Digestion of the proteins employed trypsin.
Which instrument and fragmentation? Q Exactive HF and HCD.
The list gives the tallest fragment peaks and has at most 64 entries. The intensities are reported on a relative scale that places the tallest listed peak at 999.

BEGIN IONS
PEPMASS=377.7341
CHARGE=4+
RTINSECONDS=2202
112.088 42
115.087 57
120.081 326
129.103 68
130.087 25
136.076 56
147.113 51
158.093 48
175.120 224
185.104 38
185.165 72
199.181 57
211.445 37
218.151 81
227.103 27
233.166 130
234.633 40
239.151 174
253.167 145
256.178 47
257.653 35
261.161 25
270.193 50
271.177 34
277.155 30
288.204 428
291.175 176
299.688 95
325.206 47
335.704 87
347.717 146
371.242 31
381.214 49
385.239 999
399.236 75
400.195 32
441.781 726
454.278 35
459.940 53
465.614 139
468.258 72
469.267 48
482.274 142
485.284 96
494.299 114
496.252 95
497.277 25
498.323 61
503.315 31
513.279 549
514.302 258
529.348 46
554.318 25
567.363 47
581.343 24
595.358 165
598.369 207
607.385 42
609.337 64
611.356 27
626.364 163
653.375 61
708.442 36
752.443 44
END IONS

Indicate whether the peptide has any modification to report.
No, there is none to report.

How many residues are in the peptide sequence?
Residues: 12.

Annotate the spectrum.
y6(2+) 385.239; y7(2+) 441.781; b4 513.279; y2 288.204; y4 514.302; y1 175.120; a5 598.369; b5 626.364; b2-17 253.167; internal VRPE 482.274; y11(3+) 465.614; a4 485.284; b4-17 496.252; y5(2+) 335.704; b3 399.236; b5-17 609.337; y8(2+) 498.323; y5-17 653.375; b2 270.193; y1-17 158.093; internal VR 256.178; y6-17 752.443; immonium R-17 112.088; y4(2+) 257.653; y2-17 271.177; internal REN 400.195; a3 371.242; internal PE 227.103; y10-17(2+) 611.356; y4-17 497.277

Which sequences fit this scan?
- IRENLLVRPEIR (prob. 99%)